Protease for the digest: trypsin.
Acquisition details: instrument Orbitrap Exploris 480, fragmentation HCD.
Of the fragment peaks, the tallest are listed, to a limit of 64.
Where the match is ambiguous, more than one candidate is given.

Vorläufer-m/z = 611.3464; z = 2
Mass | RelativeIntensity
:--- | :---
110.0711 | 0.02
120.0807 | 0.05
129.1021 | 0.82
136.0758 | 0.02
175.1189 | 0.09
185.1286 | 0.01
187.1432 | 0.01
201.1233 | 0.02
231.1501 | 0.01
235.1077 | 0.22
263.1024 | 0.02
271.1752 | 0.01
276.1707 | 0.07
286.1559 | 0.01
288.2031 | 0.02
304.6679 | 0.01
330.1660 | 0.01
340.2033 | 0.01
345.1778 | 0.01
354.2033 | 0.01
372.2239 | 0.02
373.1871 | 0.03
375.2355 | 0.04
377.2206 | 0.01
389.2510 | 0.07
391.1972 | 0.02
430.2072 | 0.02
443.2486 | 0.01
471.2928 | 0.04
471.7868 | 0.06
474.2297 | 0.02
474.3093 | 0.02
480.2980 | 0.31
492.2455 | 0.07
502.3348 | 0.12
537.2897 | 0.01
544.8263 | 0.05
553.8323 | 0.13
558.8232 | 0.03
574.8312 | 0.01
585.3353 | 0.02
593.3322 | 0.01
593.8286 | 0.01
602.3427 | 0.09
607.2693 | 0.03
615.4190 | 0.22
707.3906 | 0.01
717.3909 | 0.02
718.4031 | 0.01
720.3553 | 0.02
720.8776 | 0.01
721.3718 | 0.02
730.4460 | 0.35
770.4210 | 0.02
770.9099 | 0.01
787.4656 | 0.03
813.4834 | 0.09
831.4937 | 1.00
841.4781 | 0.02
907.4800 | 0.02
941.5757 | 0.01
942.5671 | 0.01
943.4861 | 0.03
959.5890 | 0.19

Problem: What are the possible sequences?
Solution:
  DFKTDILTIR (prob. 99%)

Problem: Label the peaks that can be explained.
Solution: 120.08: immonium F; 175.12: y1+; 235.11: a2+; 263.10: b2+; 271.18: y2-NH3+; 276.17: FK internal; 288.20: y2+; 330.17: TDI internal; 345.18: KTD internal; 372.22: y3-NH3+; 373.19: b3-H2O+; 377.22: FKT internal; 389.25: y3+; 391.20: b3+; 443.25: TDIL internal; 471.29: y8-H2O++; 471.79: y8-NH3++; 474.23: b4-H2O+; 480.30: y8++; 492.25: b4+; 502.33: y4+; 544.83: y9-H2O++; 553.83: y9++; 602.34: precursor-H2O++; 607.27: b5+; 615.42: y5+; 720.36: b6+; 730.45: y6+; 813.48: y7-H2O+; 831.49: y7+; 941.58: y8-H2O+; 942.57: y8-NH3+; 959.59: y8+

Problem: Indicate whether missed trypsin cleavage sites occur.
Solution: 1 missed: after K3.

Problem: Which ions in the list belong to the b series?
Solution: b2, b3, b4, b5 and b6.

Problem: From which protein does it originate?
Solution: PEGA domain-containing protein (Amuc_1752, B2UML4), residues 99 to 108.